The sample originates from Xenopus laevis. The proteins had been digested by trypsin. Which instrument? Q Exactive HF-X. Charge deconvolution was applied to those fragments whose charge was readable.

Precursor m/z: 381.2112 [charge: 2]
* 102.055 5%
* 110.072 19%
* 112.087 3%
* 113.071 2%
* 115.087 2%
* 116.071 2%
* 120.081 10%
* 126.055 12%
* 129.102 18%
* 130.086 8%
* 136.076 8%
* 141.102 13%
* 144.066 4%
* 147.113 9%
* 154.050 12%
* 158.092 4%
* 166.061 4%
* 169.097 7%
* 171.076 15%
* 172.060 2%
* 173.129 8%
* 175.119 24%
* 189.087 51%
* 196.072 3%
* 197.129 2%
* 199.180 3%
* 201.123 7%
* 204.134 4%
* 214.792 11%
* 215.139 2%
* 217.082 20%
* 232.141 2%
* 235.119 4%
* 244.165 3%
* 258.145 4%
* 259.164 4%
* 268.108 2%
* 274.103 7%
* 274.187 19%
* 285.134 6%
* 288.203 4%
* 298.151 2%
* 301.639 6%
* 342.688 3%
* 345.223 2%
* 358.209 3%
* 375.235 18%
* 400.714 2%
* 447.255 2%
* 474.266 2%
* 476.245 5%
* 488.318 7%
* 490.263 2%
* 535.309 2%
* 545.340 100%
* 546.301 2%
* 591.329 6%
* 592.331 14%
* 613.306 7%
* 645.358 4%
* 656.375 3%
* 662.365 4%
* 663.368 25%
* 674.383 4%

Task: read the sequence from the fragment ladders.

Precursor record: m/z 381.2112 | charge 2+ | neutral mass 760.408 Da.

y series, C-terminal residue first, counted from water plus a proton (19.018):
y1 175.119: +156.101 = R
y2 288.203: +113.084 = L/I
y3 375.235: +87.032 = S
y4 488.318: +113.083 = L/I
y5 545.340: +57.022 = G
y6 674.383: +129.043 = E
From: last y ion; to: whole peptide (MH+); difference: 87.03 = S

b-ion series, N-terminus onward, starting at 1.007 (a proton):
b2 217.082: +216.075 = tentatively D + T, or E + S, order unknown
b3 274.103: +57.021 = G

The peptide assignment is SEGLSIR, for which the calculated mass is 760.408 Da. Telling L from I takes more than these masses.

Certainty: almost certain
Fragment assignments:
545.340: y5
189.087: a2
175.119: y1
217.082: b2
375.235: y3
173.129: int LS-CO
274.103: b3
488.318: y4
201.123: int LS
102.055: Imm-E
258.145: int GLS
158.092: y1-NH3
288.203: y2
674.383: y6
656.375: y6-H2O
112.087: Imm-R-NH3
358.209: y3-NH3